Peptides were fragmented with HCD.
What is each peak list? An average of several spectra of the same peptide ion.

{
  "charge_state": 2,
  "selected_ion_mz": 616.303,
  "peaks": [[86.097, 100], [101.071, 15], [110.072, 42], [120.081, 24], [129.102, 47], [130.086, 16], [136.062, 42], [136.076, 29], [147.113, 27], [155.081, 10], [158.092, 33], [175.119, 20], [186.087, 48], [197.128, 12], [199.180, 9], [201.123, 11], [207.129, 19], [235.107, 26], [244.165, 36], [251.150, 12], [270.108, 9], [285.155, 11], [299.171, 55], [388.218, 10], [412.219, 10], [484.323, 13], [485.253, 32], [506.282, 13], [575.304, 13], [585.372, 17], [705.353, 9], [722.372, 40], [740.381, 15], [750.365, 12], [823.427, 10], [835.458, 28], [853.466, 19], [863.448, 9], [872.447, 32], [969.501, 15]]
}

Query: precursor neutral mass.
Multiplying (m/z − 1.00728) by 2 gives a neutral mass of 1230.591 Da.

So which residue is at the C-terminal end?
R, arginine.

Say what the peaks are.
- y1 +R, 175.12
- y4 +PHP, 506.28
- b2 +NA, 186.09
- b3 +I, 299.17
- y5-H3PO4, 575.30
- y6-H3PO4, 722.37
- y7-H3PO4, 835.46
- a2, 158.09
- imm. L/I, 86.10
- imm. H, 110.07
- imm. F, 120.08

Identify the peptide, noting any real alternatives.
1. NAIIFS[Phospho]PHPR (0.99)

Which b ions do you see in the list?
b2 and b3.

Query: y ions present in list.
y1 and y4.

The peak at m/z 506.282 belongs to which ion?
mz=506.282; ion=y4; description=the last 4 residues (PHPR), charge 1+